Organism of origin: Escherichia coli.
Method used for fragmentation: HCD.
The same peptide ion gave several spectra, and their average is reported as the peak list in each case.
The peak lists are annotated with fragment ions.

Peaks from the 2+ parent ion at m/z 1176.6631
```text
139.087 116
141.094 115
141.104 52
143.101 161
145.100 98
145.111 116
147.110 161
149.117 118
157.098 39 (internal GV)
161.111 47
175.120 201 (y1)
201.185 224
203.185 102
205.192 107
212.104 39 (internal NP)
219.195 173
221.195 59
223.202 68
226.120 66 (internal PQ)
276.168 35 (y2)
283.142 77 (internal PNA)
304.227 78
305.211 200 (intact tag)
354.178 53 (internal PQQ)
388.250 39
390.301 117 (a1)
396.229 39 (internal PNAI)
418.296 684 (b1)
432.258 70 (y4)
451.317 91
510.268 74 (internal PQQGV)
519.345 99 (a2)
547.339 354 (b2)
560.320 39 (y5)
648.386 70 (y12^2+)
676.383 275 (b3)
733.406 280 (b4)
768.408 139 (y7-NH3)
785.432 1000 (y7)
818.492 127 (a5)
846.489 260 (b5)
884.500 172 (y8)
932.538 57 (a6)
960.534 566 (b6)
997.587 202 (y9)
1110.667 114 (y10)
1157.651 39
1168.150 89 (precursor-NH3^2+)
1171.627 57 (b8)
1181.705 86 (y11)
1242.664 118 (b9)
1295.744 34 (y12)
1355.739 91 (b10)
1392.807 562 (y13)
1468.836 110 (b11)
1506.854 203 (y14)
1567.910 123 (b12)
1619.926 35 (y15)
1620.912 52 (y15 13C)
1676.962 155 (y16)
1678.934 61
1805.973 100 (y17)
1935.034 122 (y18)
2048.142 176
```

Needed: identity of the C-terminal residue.
That is arginine (R).

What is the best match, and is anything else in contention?
[+304.2054]-LEEGLNPNAILVPQQGVTR (very strong)